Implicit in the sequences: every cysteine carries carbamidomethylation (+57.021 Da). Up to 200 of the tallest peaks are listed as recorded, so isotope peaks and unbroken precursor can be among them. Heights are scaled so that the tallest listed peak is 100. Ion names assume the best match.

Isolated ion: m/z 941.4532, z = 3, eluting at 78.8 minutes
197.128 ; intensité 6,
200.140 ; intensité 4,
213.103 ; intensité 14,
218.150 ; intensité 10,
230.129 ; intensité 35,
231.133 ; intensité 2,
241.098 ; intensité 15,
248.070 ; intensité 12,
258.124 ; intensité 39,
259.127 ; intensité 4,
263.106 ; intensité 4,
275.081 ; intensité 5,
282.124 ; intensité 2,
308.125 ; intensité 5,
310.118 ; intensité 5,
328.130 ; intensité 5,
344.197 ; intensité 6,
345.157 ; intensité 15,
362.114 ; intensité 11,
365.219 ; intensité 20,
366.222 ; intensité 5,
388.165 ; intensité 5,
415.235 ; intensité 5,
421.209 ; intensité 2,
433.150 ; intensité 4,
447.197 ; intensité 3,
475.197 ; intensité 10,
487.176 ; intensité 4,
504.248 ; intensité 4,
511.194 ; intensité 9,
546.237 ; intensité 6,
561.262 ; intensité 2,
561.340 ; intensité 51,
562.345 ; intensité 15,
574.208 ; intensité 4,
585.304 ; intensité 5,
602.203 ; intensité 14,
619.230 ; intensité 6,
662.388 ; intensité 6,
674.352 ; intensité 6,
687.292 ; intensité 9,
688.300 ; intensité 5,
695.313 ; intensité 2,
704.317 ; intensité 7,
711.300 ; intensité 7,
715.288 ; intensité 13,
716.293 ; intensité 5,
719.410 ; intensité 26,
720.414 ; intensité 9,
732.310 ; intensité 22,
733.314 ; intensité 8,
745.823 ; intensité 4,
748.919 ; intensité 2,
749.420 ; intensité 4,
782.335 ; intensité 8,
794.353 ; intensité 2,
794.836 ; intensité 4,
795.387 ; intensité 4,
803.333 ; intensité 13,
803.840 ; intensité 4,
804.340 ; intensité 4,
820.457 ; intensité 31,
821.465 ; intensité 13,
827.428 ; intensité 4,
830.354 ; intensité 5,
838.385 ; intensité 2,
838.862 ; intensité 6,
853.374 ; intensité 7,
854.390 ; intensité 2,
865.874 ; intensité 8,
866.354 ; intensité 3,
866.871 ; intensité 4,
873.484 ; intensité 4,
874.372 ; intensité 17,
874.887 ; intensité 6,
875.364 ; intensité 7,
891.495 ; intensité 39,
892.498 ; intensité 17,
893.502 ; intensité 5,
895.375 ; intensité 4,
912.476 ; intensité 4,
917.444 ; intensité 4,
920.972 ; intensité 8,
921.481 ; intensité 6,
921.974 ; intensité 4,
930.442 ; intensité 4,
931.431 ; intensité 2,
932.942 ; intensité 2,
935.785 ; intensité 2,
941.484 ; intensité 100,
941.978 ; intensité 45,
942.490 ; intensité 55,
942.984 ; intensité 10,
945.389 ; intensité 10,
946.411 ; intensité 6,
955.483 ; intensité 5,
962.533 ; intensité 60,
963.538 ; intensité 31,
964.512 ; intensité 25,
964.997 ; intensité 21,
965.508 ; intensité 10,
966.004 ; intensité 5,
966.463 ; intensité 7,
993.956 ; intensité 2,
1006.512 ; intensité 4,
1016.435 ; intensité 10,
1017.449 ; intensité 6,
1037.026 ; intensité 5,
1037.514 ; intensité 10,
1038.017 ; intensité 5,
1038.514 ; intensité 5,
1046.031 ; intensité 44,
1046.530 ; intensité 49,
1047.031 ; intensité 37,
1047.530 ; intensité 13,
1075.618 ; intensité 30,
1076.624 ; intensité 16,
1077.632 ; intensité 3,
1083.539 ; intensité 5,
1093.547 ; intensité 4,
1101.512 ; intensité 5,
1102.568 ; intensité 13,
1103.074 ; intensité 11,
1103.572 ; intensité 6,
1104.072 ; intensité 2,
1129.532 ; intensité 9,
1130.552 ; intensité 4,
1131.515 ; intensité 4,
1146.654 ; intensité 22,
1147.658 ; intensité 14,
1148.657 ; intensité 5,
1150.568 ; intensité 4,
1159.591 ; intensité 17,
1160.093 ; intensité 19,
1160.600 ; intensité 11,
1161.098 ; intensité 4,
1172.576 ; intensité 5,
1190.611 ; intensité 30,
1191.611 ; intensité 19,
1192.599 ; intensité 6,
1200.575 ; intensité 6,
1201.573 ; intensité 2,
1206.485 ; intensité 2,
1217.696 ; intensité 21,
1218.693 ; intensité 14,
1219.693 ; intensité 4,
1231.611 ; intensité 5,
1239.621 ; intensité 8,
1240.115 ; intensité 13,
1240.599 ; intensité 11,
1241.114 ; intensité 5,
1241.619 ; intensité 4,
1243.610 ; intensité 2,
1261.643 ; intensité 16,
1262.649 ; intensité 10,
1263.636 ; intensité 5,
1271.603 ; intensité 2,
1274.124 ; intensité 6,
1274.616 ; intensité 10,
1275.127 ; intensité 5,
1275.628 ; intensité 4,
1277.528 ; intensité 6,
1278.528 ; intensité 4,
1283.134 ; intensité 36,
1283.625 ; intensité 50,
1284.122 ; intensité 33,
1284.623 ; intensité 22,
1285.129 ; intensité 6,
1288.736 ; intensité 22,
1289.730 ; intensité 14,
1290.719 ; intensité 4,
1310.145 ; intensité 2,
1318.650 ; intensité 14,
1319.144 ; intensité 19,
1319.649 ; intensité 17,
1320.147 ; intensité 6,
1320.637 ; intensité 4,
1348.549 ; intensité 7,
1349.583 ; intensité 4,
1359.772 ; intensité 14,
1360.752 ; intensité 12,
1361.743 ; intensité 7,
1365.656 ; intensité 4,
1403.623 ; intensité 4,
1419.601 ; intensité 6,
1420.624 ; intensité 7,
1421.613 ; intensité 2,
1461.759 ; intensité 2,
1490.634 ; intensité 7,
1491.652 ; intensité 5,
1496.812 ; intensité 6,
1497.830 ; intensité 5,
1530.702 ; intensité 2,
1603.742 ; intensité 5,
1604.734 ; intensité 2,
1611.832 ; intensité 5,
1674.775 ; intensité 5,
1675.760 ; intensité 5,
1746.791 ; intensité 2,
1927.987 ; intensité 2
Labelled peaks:
| m/z | ion |
|---|---|
| 197.128 | internal PV |
| 200.140 | y2-H2O |
| 218.150 | y2 |
| 230.129 | a2 |
| 231.133 | a2 M+1 |
| 248.070 | internal SC |
| 258.124 | b2 |
| 259.127 | b2 M+1 |
| 275.081 | internal CN |
| 344.197 | internal PVF |
| 345.157 | b3 |
| 362.114 | internal SCN |
| 365.219 | y3 |
| 366.222 | y3 M+1 |
| 388.165 | internal CNI |
| 415.235 | internal PVFA |
| 433.150 | internal ASCN |
| 475.197 | internal SCNI |
| 487.176 | b4-H2O |
| 561.340 | y5 |
| 562.345 | y5 M+1 |
| 602.203 | b5-NH3 |
| 619.230 | b5 |
| 662.388 | y6 |
| 704.317 | a6 |
| 715.288 | b6-NH3 |
| 716.293 | b6-NH3 M+1 |
| 719.410 | y7 |
| 720.414 | y7 M+1 |
| 732.310 | b6 |
| 733.314 | b6 M+1 |
| 748.919 | y16²⁺ |
| 749.420 | y16²⁺ M+1 |
| 794.836 | b14-NH3²⁺ |
| 803.333 | b14²⁺ |
| 803.840 | b14²⁺ M+1 |
| 804.340 | b14²⁺ M+2 |
| 820.457 | y8 |
| 821.465 | y8 M+1 |
| 830.354 | b15-NH3²⁺ |
| 838.862 | b15²⁺ |
| 865.874 | b16-NH3²⁺ |
| 873.484 | y9-H2O |
| 874.372 | b16²⁺ |
| 891.495 | y9 |
| 892.498 | y9 M+1 |
| 893.502 | y9 M+2 |
| 895.375 | b7 |
| 912.476 | y19-NH3²⁺ |
| 920.972 | y19²⁺ |
| 921.481 | y19²⁺ M+1 |
| 921.974 | y19²⁺ M+2 |
| 935.785 | parent-NH3³⁺ |
| 955.483 | y20-H2O²⁺ |
| 962.533 | y10 |
| 963.538 | y10 M+1 |
| 964.512 | y20²⁺ |
| 1037.026 | y21-H2O²⁺ |
| 1037.514 | y21-NH3²⁺ |
| 1038.017 | y21-NH3²⁺ M+1 |
| 1038.514 | y21-NH3²⁺ M+2 |
| 1046.031 | y21²⁺ |
| 1046.530 | y21²⁺ M+1 |
| 1047.031 | y21²⁺ M+2 |
| 1047.530 | y21²⁺ M+3 |
| 1075.618 | y11 |
| 1076.624 | y11 M+1 |
| 1077.632 | y11 M+2 |
| 1102.568 | y22²⁺ |
| 1103.074 | y22²⁺ M+1 |
| 1103.572 | y22²⁺ M+2 |
| 1104.072 | y22²⁺ M+3 |
| 1131.515 | b22²⁺ |
| 1146.654 | y12 |
| 1147.658 | y12 M+1 |
| 1148.657 | y12 M+2 |
| 1159.591 | y23²⁺ |
| 1160.093 | y23²⁺ M+1 |
| 1160.600 | y23²⁺ M+2 |
| 1161.098 | y23²⁺ M+3 |
| 1217.696 | y13 |
| 1218.693 | y13 M+1 |
| 1219.693 | y13 M+2 |
| 1239.621 | y24²⁺ |
| 1240.115 | y24²⁺ M+1 |
| 1274.124 | y25-H2O²⁺ |
| 1274.616 | y25-NH3²⁺ |
| 1275.127 | y25-NH3²⁺ M+1 |
| 1275.628 | y25-NH3²⁺ M+2 |
| 1283.134 | y25²⁺ |
| 1283.625 | y25²⁺ M+1 |
| 1284.122 | y25²⁺ M+2 |
| 1284.623 | y25²⁺ M+3 |
| 1288.736 | y14 |
| 1289.730 | y14 M+1 |
| 1310.145 | y26-NH3²⁺ |
| 1318.650 | y26²⁺ |
| 1319.144 | y26²⁺ M+1 |
| 1319.649 | y26²⁺ M+2 |
| 1320.147 | y26²⁺ M+3 |
| 1359.772 | y15 |
| 1496.812 | y16 |
| 1611.832 | y17 |
| 1927.987 | y20 |
Sequences that fit:
1. WASCNIYSTQDHAAAAIAATGTPVFAK | firm, 99%
Modifications: only the fixed ones; Formula: C125H188N34O39S; Mass error: -4.1 ppm; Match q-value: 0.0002; Source protein: Adenosylhomocysteinase (ahcY, A0ABX6EJY7); Order taken from the database: T9-Q10, P23-V24, A26-K27

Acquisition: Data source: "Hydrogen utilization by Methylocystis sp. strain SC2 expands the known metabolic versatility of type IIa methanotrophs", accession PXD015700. organism=Methylocystis hydrogenophila. Sample details: strain: SC2; material: cells. Digestion enzyme: trypsin. Instrument = Q Exactive.